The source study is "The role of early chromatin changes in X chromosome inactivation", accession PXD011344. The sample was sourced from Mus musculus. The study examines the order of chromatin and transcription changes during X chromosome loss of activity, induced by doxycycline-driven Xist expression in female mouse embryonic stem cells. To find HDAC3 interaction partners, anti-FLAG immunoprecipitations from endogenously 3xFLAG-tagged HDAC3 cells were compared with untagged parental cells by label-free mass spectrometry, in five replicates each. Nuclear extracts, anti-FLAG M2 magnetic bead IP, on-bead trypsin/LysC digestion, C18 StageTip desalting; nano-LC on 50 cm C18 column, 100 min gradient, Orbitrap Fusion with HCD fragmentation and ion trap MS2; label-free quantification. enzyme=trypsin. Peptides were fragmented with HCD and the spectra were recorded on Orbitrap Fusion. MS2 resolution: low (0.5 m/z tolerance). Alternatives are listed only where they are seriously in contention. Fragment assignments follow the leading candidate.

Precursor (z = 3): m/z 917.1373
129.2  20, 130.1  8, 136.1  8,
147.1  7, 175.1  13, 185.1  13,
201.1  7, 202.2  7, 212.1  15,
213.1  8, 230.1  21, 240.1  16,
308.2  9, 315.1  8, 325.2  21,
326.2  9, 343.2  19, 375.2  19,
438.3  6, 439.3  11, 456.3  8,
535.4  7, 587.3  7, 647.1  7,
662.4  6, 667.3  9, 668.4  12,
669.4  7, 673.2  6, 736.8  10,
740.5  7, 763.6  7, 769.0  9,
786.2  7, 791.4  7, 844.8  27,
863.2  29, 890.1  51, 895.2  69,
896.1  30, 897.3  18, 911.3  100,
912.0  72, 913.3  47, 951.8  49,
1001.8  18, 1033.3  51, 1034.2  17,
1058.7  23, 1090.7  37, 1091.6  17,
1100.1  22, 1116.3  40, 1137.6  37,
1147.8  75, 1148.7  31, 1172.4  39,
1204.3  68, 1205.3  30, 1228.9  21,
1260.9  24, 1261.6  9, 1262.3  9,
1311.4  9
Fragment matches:
  136.1 imm Y
  175.1 y1
  202.2 a2
  212.1 b2-H2O
  230.1 b2
  315.1 a3
  325.2 b3-H2O
  343.2 b3
  375.2 y3
  438.3 b4-H2O
  439.3 b4-NH3
  456.3 b4
  535.4 y9 2+
  587.3 y5
  667.3 b6-H2O
  668.4 b6-NH3
  669.4 b6-NH3 13C
  673.2 y11 2+
  736.8 y12 2+
  844.8 y14 2+
  895.2 y15 2+
  911.3 prec-H2O 3+
  951.8 y16 2+
  1033.3 y17 2+
  1090.7 y18 2+
  1147.8 y19 2+
  1204.3 y20 2+
  1228.9 b21-H2O 2+
  1260.9 y21 2+
  1311.4 y22 2+
Possible identities:
1. QTILNDYITSQQM[Oxidation]QVNLRPDVTR: 99%
Mods: oxidation on M13 | Molecular formula: C116H193N35O40S | Calculated monoisotopic mass: 2748.3865 Da | Protein: Nuclear receptor corepressor 1 (Ncor1, Q60974) | Precursor neutral mass: 2748.390 Da | Residues whose order the peaks leave open: S10-Q11, M13-Q14, V15-R18, P19-D20, V21-T22